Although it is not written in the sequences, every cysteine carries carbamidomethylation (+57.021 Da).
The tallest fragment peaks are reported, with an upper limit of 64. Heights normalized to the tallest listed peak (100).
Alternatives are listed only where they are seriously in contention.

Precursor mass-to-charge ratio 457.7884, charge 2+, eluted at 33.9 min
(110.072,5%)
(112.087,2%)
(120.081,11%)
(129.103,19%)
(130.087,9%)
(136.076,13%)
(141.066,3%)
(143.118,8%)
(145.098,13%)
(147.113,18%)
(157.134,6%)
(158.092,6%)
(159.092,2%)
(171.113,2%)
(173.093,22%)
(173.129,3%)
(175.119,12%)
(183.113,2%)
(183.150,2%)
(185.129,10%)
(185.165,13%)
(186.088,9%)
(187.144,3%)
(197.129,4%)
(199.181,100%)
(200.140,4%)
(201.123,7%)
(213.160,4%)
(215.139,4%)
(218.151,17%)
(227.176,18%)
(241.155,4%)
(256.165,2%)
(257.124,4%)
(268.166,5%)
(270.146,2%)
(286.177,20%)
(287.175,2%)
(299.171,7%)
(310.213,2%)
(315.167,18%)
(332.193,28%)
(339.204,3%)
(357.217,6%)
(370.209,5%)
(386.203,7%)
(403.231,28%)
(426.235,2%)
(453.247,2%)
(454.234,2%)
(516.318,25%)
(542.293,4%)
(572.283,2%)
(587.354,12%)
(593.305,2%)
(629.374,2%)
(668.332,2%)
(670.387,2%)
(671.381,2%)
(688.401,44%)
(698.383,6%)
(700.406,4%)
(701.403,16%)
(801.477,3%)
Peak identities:
ion	m/z
y1-H2O	129.10
y1-NH3	130.09
int. TA-CO	145.10
y1	147.11
int. AL-CO	157.13
int. AN-CO	158.09
int. TA	173.09
int. AL	185.13
int. AN	186.09
int. IT-CO	187.14
int. IT-H2O	197.13
a2	199.18
y2-H2O	200.14
y2-NH3	201.12
int. IT	215.14
y2	218.15
b2	227.18
int. ALA	256.17
int. ANA	257.12
int. ITA-H2O	268.17
int. ITA	286.18
int. LAN	299.17
b3-H2O	310.21
y3-NH3	315.17
y3	332.19
int. TALA	357.22
int. ALAN	370.21
y4-NH3	386.20
y4	403.23
y5	516.32
y6	587.35
y7-H2O	670.39
y7-NH3	671.38
y7	688.40
y8	801.48
Peptide call: LITALANAK - high
PTMs: none
Monoisotopic mass: 913.5597 Da
Precursor mass error: +2.8 ppm
Intensity explained: 78%
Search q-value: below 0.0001
Precursor neutral mass: 913.562 Da

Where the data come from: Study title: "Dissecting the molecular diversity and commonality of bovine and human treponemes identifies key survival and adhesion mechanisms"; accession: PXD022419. The sample: material: cell pellet. Cleaved with trypsin. Data acquired on Q Exactive.